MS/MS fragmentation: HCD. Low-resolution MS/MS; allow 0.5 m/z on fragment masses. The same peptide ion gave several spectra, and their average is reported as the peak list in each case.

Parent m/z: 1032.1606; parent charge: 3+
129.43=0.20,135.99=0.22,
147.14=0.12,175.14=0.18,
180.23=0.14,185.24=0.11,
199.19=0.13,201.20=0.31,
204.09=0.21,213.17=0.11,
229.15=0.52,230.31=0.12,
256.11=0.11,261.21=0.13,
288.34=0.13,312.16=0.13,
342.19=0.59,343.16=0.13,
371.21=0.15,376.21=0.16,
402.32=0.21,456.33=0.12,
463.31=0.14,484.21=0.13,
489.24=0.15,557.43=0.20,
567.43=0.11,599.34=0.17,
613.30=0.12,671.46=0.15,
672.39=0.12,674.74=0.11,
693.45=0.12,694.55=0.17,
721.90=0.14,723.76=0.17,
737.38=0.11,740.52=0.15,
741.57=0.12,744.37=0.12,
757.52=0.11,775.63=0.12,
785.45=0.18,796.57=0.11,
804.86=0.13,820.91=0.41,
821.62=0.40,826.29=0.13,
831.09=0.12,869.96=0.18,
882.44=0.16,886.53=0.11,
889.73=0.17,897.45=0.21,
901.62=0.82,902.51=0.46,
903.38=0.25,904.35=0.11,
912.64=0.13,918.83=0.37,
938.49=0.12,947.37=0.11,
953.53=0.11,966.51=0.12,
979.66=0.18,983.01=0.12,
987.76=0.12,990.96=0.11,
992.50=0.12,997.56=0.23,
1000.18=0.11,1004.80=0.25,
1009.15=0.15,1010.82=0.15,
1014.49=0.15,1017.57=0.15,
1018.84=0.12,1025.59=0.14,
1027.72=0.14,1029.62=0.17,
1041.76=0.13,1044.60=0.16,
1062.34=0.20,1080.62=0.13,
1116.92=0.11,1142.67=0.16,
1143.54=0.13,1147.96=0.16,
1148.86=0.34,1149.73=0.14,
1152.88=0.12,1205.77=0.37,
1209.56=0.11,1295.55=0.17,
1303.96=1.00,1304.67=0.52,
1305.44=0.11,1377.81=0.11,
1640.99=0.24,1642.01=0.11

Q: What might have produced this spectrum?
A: DLIM[Oxidation]PVDGDDGFYPTGNELKPEIVSSNR (very strong)

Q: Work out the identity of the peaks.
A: 135.99 is imm Y | 175.14 is y1 | 201.20 is a2 | 229.15 is b2 | 342.19 is b3 | 376.21 is y3 | 463.31 is y4 | 489.24 is b4 | 693.45 is y12(2+) | 721.90 is y13(2+) | 820.91 is y15(2+) | 901.62 is y8 | 912.64 is b17(2+) | 918.83 is y25(3+) | 1004.80 is y18(2+) | 1029.62 is y9 | 1062.34 is y19(2+) | 1142.67 is y10 | 1143.54 is y10 M+1 | 1205.77 is y22(2+) | 1303.96 is y24(2+) | 1640.99 is y15 | 1642.01 is y15 M+1

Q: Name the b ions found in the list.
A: b2, b3, b4 and b17.